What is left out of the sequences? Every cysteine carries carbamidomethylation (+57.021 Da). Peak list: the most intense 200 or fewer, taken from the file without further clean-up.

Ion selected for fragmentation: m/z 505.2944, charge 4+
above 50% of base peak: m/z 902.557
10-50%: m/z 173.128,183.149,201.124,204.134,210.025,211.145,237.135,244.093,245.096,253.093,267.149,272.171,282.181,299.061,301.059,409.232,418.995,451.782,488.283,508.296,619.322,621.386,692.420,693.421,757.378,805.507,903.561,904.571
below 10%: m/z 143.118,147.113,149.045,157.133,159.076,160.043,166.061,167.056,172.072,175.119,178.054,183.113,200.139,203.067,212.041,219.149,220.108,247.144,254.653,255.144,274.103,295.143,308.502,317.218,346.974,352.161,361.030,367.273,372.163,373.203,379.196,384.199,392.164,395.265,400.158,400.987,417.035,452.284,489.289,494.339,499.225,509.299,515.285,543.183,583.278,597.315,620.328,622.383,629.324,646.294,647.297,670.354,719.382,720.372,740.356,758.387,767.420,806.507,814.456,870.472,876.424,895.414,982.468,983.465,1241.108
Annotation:
  175.119 y1
  272.171 y2
  409.232 y3
  508.296 y4
  254.653 y4++
  621.386 y5
  692.420 y6
  805.507 y7
  902.557 y8
  451.782 y8++
  201.124 b2
  515.285 b5
  870.472 b8
  255.144 y2-NH3
  183.113 b2-H2O
  173.128 a2
  274.103 int(SDA)
  282.181 int(PLA)
  395.265 int(PLAL)
  452.284 y8++ 13C
  509.299 y4 13C
  693.421 y6 13C
  806.507 y7 13C
  903.561 y8 13C
  904.571 y8 13C2
First choice: ISDAKLNQFVPLALVHPR 99%
Theoretical neutral mass: 2017.1473 Da
Mass error: +0.6 ppm
Protein's organism: Leishmania tarentolae
Residues the ladder does not order: I1-S2, D3-K5, L6-Q8, F9-V10
Probably mixed in: FFVHDFTMGNLGK (3+), giving y1 147.113, y2 204.134, b2 295.143, y3 317.218, y5 488.283, y6 619.322, y7 720.372, y9 982.468

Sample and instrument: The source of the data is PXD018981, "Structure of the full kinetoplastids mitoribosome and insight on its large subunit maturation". The study covers Leishmania tarentolae and Trypanosoma cruzi cruzi. Digestion enzyme: trypsin. MS instrument: Q Exactive | fragmentation: HCD.